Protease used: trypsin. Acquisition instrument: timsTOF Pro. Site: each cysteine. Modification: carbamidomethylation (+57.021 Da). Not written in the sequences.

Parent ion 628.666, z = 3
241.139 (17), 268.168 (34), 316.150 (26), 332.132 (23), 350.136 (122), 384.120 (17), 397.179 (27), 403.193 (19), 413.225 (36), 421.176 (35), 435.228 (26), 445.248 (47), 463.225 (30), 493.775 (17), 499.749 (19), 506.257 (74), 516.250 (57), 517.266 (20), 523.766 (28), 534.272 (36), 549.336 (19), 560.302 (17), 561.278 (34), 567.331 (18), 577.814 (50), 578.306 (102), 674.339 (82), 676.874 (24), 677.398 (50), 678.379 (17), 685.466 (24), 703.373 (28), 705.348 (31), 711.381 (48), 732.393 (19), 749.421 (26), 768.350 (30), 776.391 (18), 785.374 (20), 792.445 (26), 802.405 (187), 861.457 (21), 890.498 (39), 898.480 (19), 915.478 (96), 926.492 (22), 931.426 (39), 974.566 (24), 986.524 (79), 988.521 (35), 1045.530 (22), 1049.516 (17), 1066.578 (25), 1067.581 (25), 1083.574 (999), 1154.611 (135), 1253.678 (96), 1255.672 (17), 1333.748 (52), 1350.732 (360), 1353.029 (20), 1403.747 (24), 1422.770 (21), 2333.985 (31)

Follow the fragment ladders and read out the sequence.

Precursor: m/z 628.666; charge: 3+; neutral mass: 1882.976 Da.

Reading from the C-terminal end, the y series starts at water plus a proton (19.018):
y? 413.225: +394.207 = an unassigned stretch
y? 560.302: +147.077 = F
y? 674.339: +114.037 = N
y? 802.405: +128.066 = Q
y? 915.478: +113.073 = L/I
y? 986.524: +71.046 = A
y? 1083.574: +97.050 = P
y? 1154.611: +71.037 = A
y? 1253.678: +99.067 = V
y? 1350.732: +97.054 = P
From the end of the y ladder to the whole peptide (MH+): 533.25 = an unassigned stretch

b series | from N-terminus | start H+ (1.007):
b? 350.136: +349.129 = a mass that would fit W + Y
b? 463.225: +113.089 = L/I
b? 898.480: +435.255 = an unassigned stretch

From b 463.225, y 1350.732 and the neutral mass: 71.03 = A

The steps fix [349.129 Da]LAPVAPALQNF[394.207 Da], where a mass stands for residues that they leave open. Leu and Ile weigh the same, so both are written L.

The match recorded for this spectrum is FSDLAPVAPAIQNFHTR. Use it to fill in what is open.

- FSD: calculated 349.127, observed 349.129
- HTR: calculated 394.208, observed 394.207
Whole peptide: calculated 1882.969 Da, measured 1882.976.

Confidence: 0.99
What each peak is: y9 (1083.57), y12 (1350.73), y6 (802.41), y10 (1154.61), b3 (350.14), y7 (915.48), y11 (1253.68), y5 (674.34), y8 (986.52), b5-H2O (516.25), y10++ (577.81), y13++ (711.38), y3 (413.23), internal-APV (268.17), b4 (463.23), a4 (435.23), internal-SDL (316.15), y13-H2O (1403.75), y6-NH3 (785.37), b9 (898.48), y4 (560.30)